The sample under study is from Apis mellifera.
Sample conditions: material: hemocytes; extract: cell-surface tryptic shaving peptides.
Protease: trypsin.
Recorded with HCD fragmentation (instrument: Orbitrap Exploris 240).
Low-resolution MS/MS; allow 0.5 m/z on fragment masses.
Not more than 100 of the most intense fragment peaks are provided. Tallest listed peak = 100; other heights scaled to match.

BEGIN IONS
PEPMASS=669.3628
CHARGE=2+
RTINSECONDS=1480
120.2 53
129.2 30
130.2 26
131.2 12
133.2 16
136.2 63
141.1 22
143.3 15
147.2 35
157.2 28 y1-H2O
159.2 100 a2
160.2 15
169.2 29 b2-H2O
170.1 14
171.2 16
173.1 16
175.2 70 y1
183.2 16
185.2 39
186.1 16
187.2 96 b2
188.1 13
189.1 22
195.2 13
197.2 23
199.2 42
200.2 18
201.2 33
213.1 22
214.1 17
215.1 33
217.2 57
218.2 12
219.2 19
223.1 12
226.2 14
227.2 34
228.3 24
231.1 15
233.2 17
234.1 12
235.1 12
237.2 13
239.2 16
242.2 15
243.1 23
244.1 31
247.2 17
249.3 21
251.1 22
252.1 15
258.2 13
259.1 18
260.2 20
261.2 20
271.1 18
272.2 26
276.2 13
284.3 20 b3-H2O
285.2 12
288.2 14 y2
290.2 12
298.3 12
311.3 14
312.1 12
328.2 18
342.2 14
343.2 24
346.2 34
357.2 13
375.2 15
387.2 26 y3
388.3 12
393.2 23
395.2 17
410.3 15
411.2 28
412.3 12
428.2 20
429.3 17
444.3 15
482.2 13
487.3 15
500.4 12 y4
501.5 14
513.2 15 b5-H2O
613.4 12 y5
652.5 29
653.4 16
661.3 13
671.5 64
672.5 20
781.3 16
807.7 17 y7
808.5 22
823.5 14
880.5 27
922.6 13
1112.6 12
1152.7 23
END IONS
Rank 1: SVDDNHGLLVIR (firm, 99%)
Chemical formula: C57H96N18O19
Calculated mass: 1336.7099 Da
Bonds covered: 7 of 11
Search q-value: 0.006
Protein's organism: Apis mellifera
Observed mass: 1336.711 Da
Stretches of unproven order: S1-V2, D3-N5, H6-G7